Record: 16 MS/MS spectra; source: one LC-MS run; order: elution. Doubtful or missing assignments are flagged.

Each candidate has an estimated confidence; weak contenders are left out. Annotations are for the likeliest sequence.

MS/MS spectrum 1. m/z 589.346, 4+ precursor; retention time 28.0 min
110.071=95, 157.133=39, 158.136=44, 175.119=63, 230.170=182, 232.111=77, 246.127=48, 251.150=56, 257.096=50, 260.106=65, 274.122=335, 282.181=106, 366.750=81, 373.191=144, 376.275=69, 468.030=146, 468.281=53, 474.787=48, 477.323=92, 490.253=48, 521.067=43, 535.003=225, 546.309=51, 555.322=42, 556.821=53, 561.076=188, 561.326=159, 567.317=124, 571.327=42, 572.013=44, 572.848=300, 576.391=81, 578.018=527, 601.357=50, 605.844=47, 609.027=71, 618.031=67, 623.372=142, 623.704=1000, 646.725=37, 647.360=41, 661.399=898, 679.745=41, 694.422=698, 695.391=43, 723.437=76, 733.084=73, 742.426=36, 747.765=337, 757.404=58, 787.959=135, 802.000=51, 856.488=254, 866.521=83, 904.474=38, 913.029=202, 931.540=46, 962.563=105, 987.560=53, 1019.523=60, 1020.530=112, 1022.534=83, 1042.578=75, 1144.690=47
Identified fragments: 110.071 Imm-H, 230.170 cleaved tag, 232.111 int C(+57.02)V-CO, 246.127 a2, 251.150 int LH, 260.106 int C(+57.02)V, 274.122 b2, 366.750 y4++, 373.191 b3, 376.275 y1, 474.787 y6++, 477.323 y2, 521.067 y14++++, 535.003 y10+++, 555.322 b7++, 561.076 y15++++, 561.326 y15++++ iso1, 572.848 y8++, 576.391 y3, 578.018 y11+++, 605.844 b8++, 623.372 y9++, 623.704 y12+++, 661.399 y13+++, 694.422 y14+++, 695.391 b10-NH3++, 747.765 y15+++, 802.000 y10++, 866.521 y11++, 931.540 y6-NH3, 1144.690 y8
Best candidate: LC(+57.02)VLHEK(+229.16)TPVSERVTK(+229.16)
Match probability: 99%

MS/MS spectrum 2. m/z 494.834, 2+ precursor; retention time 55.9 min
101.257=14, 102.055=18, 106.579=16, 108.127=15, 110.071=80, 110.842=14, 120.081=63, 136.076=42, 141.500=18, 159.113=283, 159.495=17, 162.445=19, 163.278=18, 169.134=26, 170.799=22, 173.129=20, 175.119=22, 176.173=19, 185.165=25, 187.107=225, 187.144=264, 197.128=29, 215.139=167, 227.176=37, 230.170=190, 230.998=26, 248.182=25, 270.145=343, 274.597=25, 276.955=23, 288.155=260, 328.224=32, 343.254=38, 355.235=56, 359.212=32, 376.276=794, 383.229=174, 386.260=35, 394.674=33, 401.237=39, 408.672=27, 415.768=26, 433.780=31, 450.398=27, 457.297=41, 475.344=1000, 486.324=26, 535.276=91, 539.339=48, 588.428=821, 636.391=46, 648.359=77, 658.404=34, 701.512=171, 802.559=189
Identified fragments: 159.113 a2, 187.107 b2, 187.144 int TL-CO, 197.128 int TL-H2O, 215.139 int TL, 227.176 int LL, 230.170 cleaved tag, 270.145 b3-H2O, 288.155 b3, 328.224 int TLL, 376.276 y1, 383.229 b4-H2O, 401.237 b4, 475.344 y2, 486.324 prec-NH3++, 588.428 y3, 701.512 y4, 802.559 y5
Best candidate: SVTLLVK(+229.16)
Match probability: 98%

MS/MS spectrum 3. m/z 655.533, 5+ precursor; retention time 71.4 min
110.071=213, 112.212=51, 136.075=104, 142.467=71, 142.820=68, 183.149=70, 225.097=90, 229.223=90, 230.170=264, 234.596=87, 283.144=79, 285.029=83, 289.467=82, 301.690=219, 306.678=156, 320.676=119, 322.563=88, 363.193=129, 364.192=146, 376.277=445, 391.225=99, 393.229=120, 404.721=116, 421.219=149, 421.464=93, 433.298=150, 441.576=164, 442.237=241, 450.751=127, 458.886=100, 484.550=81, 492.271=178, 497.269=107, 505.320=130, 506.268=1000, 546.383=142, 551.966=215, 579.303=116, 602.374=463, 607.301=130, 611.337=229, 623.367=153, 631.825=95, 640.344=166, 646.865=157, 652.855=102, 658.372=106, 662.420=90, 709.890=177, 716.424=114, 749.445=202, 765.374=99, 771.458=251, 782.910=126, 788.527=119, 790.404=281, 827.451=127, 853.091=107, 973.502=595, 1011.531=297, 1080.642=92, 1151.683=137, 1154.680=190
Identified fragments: 110.071 Imm-H, 225.097 int HS, 230.170 cleaved tag, 301.690 y3++, 320.676 b3++, 364.192 b4++, 376.277 y1, 404.721 b5-H2O++, 421.219 int PVSH, 442.237 b6++, 505.320 y2, 506.268 b7++, 602.374 y3, 607.301 int PVSHW, 611.337 b9++, 640.344 b3, 652.855 b10-H2O++, 716.424 y4, 782.910 b13++, 790.404 y11++, 853.091 b21+++, 973.502 y6, 1011.531 b7
Best candidate: (+229.16)-C(+57.02)LHSVGQPLTGQGEPVSHWPC(+57.02)NPEK(+229.16) via the M+1 peak
Match probability: 99%

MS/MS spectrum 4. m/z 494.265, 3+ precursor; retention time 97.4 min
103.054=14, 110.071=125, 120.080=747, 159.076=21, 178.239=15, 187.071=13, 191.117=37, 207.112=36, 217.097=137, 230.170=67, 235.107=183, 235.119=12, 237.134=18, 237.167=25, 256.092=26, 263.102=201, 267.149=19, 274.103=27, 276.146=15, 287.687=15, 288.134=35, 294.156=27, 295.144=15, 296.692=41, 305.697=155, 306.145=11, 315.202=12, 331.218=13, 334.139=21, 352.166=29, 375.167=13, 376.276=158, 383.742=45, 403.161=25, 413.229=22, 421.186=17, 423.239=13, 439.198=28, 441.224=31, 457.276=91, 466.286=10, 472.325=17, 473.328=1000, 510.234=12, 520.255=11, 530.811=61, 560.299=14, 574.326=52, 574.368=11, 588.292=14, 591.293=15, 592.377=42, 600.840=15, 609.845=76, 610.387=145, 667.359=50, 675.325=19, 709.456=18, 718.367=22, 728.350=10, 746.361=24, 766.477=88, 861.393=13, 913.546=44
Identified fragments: 110.071 Imm-H, 120.080 Imm-F, 159.076 int AS, 187.071 int DA, 230.170 cleaved tag, 235.107 a2, 235.119 int HP, 237.134 int VH, 237.167 y2++, 256.092 int DAS-H2O, 263.102 b2, 267.149 int FF-CO, 274.103 int DAS, 294.156 int GVH, 295.144 int FF, 305.697 y3++, 306.145 a3, 334.139 b3, 352.166 int FFG, 376.276 y1, 383.742 y5++, 403.161 b4-H2O, 439.198 int SFFG, 441.224 int FGVH, 457.276 y6++, 473.328 y2, 530.811 y7++, 574.326 y8++, 592.377 y3-H2O, 600.840 y9-H2O++, 609.845 y9++, 610.387 y3, 667.359 y10++, 709.456 y4, 766.477 y5, 913.546 y6
Best candidate: FDASFFGVHPK(+229.16)
Match probability: 99%

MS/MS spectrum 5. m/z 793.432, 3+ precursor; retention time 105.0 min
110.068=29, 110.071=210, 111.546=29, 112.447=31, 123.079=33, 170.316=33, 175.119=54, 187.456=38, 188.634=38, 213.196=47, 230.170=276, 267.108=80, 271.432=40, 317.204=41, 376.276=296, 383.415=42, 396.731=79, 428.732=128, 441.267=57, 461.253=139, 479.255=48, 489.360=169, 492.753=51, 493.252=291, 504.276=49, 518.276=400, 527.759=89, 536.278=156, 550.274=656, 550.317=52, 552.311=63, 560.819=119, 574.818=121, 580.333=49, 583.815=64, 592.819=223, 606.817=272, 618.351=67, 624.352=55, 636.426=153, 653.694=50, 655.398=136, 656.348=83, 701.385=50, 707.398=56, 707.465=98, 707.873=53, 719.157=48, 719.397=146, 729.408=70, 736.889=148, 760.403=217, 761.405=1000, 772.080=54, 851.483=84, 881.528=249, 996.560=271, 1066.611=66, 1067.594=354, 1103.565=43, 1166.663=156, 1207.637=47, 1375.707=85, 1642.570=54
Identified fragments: 110.071 Imm-H, 230.170 cleaved tag, 267.108 int HE, 376.276 y1, 428.732 b6++, 441.267 y6++, 489.360 y2, 493.252 b7++, 550.274 b8++, 606.817 b9++, 618.351 b4, 636.426 y3, 655.398 b5-CH4SO, 656.348 b10++, 701.385 b5-H2O, 707.465 y4, 719.397 b5, 881.528 y6, 996.560 y7, 1067.594 y8, 1166.663 y9
Best candidate: (+229.16)-GAM(+15.99)LTHENIVAN(+0.98)SSAFLK(+229.16)
Match probability: 99%

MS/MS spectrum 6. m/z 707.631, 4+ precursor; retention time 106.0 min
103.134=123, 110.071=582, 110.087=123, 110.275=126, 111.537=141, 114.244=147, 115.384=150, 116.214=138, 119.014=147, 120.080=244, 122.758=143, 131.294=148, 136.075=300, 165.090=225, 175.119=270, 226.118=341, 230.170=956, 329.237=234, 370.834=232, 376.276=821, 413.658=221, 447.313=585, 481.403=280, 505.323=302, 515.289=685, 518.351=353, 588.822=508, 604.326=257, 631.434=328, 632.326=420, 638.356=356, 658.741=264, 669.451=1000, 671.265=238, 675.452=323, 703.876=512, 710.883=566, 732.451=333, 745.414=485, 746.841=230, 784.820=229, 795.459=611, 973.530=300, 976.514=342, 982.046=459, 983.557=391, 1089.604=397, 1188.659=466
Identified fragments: 110.071 Imm-H, 120.080 Imm-F, 230.170 cleaved tag, 329.237 b1, 376.276 y1, 505.323 y2, 515.289 b8++, 588.822 b9++, 638.356 b10++, 703.876 b11++, 710.883 y10++, 732.451 y4, 795.459 b6, 976.514 y6
Best candidate: (+229.16)-VPNSPAPHFVMPPIHEDNLEK(+229.16) via the M+1 peak
Match probability: 99%

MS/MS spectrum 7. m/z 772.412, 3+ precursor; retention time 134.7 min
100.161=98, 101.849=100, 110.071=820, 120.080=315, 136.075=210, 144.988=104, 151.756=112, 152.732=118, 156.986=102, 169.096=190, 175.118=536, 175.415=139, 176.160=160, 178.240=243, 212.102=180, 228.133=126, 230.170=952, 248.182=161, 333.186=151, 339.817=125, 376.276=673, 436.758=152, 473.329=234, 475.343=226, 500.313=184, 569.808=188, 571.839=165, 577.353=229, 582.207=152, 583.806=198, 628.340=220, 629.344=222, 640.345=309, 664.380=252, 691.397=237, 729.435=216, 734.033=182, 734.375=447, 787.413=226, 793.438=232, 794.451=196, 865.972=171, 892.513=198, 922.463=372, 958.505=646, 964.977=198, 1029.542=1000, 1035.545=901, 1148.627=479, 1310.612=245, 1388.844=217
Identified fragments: 110.071 Imm-H, 120.080 Imm-F, 175.118 y1, 230.170 cleaved tag, 583.806 b9++, 640.345 b10++, 664.380 y5, 729.435 b5, 922.463 y7, 958.505 b7, 1029.542 b8, 1035.545 y8, 1148.627 y9
Best candidate: (+229.16)-AVSLENDAHIIEETQLFR via the M+1 peak
Match probability: 90%

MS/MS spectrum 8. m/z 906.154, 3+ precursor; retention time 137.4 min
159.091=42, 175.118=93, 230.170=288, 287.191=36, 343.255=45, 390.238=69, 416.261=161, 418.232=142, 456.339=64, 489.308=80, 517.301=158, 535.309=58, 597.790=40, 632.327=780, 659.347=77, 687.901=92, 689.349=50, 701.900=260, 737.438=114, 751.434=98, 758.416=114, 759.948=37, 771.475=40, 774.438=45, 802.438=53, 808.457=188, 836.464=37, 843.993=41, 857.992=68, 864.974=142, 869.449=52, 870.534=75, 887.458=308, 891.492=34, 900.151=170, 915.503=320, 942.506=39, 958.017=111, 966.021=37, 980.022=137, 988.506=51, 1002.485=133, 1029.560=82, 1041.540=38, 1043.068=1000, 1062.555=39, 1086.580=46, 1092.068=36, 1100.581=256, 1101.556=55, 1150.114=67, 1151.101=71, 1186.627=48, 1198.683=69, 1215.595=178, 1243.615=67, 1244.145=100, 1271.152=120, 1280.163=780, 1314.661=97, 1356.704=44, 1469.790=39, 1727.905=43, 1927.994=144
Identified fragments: 159.091 Imm-W, 175.118 y1, 230.170 cleaved tag, 287.191 b1, 390.238 a2, 416.261 y4, 418.232 b2, 489.308 a3, 517.301 b3, 632.327 b4, 659.347 y7, 689.349 b5, 701.900 b9++, 751.434 b10++, 758.416 y8, 774.438 a6, 802.438 b6, 808.457 b11++, 836.464 y14++, 857.992 b12++, 864.974 y15++, 869.449 y9-H2O, 887.458 y9, 900.151 prec-H2O+++, 915.503 b13++, 958.017 y16++, 980.022 b14++, 988.506 b7, 1002.485 y10, 1029.560 b15++, 1043.068 y18++, 1086.580 b17++, 1092.068 y19-NH3++, 1100.581 y19++, 1101.556 y11, 1150.114 y20++, 1151.101 b18++, 1186.627 b19++, 1215.595 y12, 1314.661 y13
Best candidate: (+229.16)-GMVN(+0.98)GLWGK(+229.16)VNVDEVGGEALGR
Match probability: 99%

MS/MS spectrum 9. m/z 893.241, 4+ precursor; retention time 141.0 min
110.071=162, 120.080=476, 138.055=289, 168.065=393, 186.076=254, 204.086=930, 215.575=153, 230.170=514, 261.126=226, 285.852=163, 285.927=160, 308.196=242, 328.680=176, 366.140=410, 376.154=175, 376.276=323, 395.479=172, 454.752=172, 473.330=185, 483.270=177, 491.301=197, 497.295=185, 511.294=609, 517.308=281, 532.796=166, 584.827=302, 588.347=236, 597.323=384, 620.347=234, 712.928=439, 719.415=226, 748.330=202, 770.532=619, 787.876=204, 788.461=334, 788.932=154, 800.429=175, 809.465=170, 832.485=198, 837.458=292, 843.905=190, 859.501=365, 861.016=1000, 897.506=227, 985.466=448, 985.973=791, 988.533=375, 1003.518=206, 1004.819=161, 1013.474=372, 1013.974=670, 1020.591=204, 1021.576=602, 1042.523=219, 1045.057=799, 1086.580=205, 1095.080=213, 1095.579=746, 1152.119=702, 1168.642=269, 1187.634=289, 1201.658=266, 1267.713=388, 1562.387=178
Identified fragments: 120.080 Imm-F, 230.170 cleaved tag, 511.294 b9++, 517.308 y4, 584.827 b10++, 588.347 y5, 788.461 y7, 809.465 a7, 837.458 b7, 859.501 y8, 988.533 y9, 1020.591 b17++, 1021.576 b9, 1045.057 y18++, 1086.580 y19-H2O++, 1095.579 y19++, 1152.119 y20++, 1168.642 b10, 1187.634 y11, 1201.658 y21++, 1267.713 b11
Best candidate: LDQRVPQIAFVITGGK(+229.16)SVEDAQEASLALTQR
Match probability: 90%

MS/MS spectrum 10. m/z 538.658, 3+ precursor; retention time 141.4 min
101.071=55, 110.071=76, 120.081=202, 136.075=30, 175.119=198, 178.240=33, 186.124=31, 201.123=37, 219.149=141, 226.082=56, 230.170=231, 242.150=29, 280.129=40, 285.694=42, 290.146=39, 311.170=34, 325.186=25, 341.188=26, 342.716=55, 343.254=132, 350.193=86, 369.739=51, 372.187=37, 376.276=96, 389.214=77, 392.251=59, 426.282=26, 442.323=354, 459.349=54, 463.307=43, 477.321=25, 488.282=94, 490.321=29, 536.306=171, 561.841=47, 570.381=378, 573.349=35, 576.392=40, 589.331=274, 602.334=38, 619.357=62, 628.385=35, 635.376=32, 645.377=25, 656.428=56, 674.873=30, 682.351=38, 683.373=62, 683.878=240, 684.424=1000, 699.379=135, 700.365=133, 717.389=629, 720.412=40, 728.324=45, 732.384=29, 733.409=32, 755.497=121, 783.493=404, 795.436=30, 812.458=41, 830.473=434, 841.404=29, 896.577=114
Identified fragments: 101.071 Imm-Q, 175.119 y1, 201.123 int TV, 230.170 cleaved tag, 242.150 int IQ, 290.146 y2, 343.254 b1, 350.193 y6-H2O++, 372.187 y3-NH3, 389.214 y3, 442.323 b2, 488.282 y4, 570.381 b3, 589.331 y5, 656.428 a4, 684.424 b4, 699.379 y6-H2O, 700.365 y6-NH3, 717.389 y6, 755.497 a5, 783.493 b5, 812.458 y7-H2O, 830.473 y7, 896.577 b6
Best candidate: (+229.16)-LVQNVIQTVVDR via the M+1 peak
Match probability: 99%

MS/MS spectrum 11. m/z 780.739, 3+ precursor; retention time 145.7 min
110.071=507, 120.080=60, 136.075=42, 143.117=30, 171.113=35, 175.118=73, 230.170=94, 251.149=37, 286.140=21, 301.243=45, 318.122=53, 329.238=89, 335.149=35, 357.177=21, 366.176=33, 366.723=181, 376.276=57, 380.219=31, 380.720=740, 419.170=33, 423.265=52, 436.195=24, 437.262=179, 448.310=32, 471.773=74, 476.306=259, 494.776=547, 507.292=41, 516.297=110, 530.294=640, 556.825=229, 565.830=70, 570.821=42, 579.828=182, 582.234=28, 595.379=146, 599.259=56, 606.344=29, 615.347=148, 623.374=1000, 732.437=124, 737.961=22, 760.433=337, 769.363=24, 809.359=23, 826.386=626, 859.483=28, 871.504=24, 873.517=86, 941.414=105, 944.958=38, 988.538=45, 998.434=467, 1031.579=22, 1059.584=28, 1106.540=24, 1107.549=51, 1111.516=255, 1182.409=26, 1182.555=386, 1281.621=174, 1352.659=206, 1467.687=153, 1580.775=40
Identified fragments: 110.071 Imm-H, 120.080 Imm-F, 136.075 Imm-Y, 143.117 int AV-CO, 171.113 int AV, 175.118 y1, 230.170 cleaved tag, 251.149 int HL, 286.140 int N(+0.98)AV, 301.243 a1, 318.122 y2-NH3, 329.238 b1, 335.149 y2, 357.177 int N(+0.98)AVA, 366.176 int HLN(+0.98), 380.720 b4++, 419.170 y3-NH3, 436.195 y3, 437.262 b5++, 448.310 a2, 476.306 b2, 494.776 b6++, 530.294 b7++, 570.821 b8-H2O++, 579.828 b8++, 582.234 y4-NH3, 595.379 a3, 599.259 y4, 606.344 b9-H2O++, 615.347 b9++, 623.374 b3, 732.437 a4, 760.433 b4, 769.363 y6, 809.359 y7-NH3, 826.386 y7, 873.517 b5, 941.414 y8, 988.538 b6, 998.434 y9, 1031.579 a7, 1059.584 b7, 1111.516 y10, 1182.555 y11, 1281.621 y12, 1352.659 y13, 1467.687 y14, 1580.775 y15
Best candidate: (+229.16)-VFFHLN(+0.98)AVALGDGGLYTC(+57.02)R
Match probability: 99%

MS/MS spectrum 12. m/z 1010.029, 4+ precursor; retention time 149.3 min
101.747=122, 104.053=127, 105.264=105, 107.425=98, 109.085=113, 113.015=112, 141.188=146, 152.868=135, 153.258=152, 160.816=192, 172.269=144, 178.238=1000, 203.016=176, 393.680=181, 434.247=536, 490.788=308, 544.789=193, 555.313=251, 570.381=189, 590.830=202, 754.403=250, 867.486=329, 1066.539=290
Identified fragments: 754.403 b5, 867.486 b6, 1066.539 y19++
Best candidate: (+229.16)-NGPQQLLEAALTQPVDPAC(+57.02)HVLVIVGQHDSPEFAR via the M+1 peak
Match probability: 60%
Also possible: another sequence or form, probability 40%

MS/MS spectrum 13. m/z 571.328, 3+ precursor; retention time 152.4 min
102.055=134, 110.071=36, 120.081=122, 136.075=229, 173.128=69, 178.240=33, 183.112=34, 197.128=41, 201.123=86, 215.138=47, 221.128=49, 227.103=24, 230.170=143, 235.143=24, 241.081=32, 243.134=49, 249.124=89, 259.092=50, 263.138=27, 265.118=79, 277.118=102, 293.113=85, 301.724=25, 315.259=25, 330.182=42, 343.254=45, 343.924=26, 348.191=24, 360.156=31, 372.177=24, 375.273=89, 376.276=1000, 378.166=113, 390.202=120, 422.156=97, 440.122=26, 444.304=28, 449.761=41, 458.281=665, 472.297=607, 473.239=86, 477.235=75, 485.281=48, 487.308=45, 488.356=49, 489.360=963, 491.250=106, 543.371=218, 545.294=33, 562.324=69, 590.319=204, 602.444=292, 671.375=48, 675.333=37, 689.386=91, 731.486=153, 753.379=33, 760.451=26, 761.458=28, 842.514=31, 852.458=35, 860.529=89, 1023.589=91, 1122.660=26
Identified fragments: 102.055 Imm-E, 120.081 Imm-F, 136.075 Imm-Y, 173.128 a2, 183.112 b2-H2O, 201.123 b2, 215.138 int EL-CO, 221.128 int TF-CO, 230.170 cleaved tag, 235.143 int VY-CO, 241.081 int EE-H2O, 243.134 int EL, 249.124 int TF, 259.092 int EE, 263.138 int VY, 265.118 int YE-CO, 277.118 int FE, 293.113 int YE, 301.724 y3++, 330.182 b3-H2O, 348.191 b3, 360.156 int TFE-H2O, 372.177 int EEL, 376.276 y1, 378.166 int TFE, 390.202 int FEL, 422.156 int YEE, 477.235 b4, 489.360 y2, 491.250 int TFEL, 562.324 a5, 590.319 b5, 602.444 y3, 671.375 b6-H2O, 689.386 b6, 731.486 y4, 842.514 y5-H2O, 852.458 b7, 860.529 y5, 1023.589 y6, 1122.660 y7
Best candidate: VTFELVYEELLK(+229.16)
Match probability: 99%

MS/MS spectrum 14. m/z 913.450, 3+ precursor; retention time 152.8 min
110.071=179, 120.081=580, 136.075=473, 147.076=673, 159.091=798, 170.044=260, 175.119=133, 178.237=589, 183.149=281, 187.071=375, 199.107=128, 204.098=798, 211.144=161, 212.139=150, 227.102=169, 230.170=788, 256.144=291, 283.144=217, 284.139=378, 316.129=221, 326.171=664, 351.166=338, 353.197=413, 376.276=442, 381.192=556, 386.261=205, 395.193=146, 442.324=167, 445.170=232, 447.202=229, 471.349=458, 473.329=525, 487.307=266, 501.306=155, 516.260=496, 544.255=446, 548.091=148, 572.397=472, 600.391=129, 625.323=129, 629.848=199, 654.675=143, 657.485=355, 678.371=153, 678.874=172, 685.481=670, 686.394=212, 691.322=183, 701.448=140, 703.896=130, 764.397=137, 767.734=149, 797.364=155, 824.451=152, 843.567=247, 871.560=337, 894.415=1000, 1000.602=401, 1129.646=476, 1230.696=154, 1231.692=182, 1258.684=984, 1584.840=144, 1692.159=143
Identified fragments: 120.081 Imm-F, 136.075 Imm-Y, 147.076 y1, 159.091 Imm-W, 183.149 int PI-CO, 187.071 y2-NH3, 199.107 int TP, 204.098 y2, 211.144 int PI, 227.102 int EP, 230.170 cleaved tag, 256.144 int PW-CO, 284.139 int PW, 316.129 int WE, 326.171 int PID, 351.166 y3, 381.192 int PPW, 445.170 int WEE, 447.202 int PWY, 471.349 b2, 544.255 int PPWY, 572.397 b3, 629.848 b8++, 657.485 a4, 678.371 b9++, 678.874 b9++ iso1, 685.481 b4, 691.322 int PPWYF, 797.364 y6, 843.567 a5, 871.560 b5, 894.415 y7, 1000.602 b6, 1129.646 b7, 1230.696 a8, 1231.692 a8 iso1, 1258.684 b8
Best candidate: LK(+229.16)TIWEEEPIDC(+57.02)TPPWYFGQ
Match probability: 99%

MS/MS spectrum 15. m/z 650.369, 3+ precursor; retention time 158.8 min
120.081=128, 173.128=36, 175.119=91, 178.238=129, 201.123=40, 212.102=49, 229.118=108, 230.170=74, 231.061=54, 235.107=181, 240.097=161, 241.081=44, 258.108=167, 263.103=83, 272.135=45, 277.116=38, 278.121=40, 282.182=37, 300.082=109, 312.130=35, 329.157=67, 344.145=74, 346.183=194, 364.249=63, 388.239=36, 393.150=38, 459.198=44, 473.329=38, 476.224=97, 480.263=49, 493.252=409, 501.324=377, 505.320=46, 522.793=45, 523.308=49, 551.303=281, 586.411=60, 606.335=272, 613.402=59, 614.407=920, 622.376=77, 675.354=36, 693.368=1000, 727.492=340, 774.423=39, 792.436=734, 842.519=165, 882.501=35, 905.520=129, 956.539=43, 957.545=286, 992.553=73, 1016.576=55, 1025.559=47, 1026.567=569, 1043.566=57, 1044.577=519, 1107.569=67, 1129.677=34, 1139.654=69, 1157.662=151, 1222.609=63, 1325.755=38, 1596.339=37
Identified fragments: 120.081 Imm-F, 173.128 int SL-CO, 175.119 y1, 201.123 int SL, 229.118 int LD, 230.170 cleaved tag, 231.061 int DD, 272.135 y2-NH3, 329.157 y3-NH3, 344.145 int LDD, 346.183 y3, 388.239 b2, 473.329 a3, 476.224 y4-NH3, 493.252 y4, 501.324 b3, 586.411 a4, 606.335 y5, 614.407 b4, 675.354 y6-H2O, 693.368 y6, 727.492 b5, 774.423 y7-H2O, 792.436 y7, 842.519 b6, 905.520 y8, 957.545 b7, 992.553 y9, 1016.576 a8, 1026.567 b8-H2O, 1044.577 b8, 1107.569 y10, 1139.654 b9-H2O, 1157.662 b9, 1222.609 y11, 1325.755 b11-H2O
Best candidate: (+229.16)-TGLLLDDSLVSLFGNR
Match probability: 99%

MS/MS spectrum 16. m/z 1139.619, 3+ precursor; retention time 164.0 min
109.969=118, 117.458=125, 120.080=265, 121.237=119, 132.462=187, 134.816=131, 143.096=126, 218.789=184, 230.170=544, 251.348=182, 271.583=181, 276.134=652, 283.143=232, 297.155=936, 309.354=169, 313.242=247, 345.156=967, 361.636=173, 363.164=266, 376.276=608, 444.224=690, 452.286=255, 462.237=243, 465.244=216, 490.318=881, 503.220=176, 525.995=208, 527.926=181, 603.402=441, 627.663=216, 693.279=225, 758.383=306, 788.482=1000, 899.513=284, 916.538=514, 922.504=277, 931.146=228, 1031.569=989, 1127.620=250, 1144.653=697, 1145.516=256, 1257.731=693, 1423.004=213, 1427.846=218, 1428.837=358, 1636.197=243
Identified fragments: 120.080 Imm-F, 230.170 cleaved tag, 276.134 b2, 297.155 int PAQ, 345.156 b3-H2O, 363.164 b3, 376.276 y1, 444.224 b4-H2O, 452.286 int PLLQ, 462.237 b4, 490.318 y2, 603.402 y3, 758.383 b7, 788.482 y5, 899.513 y6-NH3, 916.538 y6, 1031.569 y7, 1127.620 y8-NH3, 1144.653 y8, 1257.731 y9, 1427.846 y11
Best candidate: FQSVPAQPGQTSPLLQYFGILLDQGQLNK(+229.16)
Match probability: 90%

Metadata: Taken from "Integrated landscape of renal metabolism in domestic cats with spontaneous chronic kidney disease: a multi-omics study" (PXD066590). This sample is of Felis catus origin. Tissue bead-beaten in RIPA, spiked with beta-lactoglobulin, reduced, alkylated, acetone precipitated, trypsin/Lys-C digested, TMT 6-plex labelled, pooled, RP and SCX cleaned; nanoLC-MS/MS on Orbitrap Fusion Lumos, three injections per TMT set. Sample details: material: kidney medulla. The protease used was trypsin. Source instrument: Orbitrap Fusion Lumos.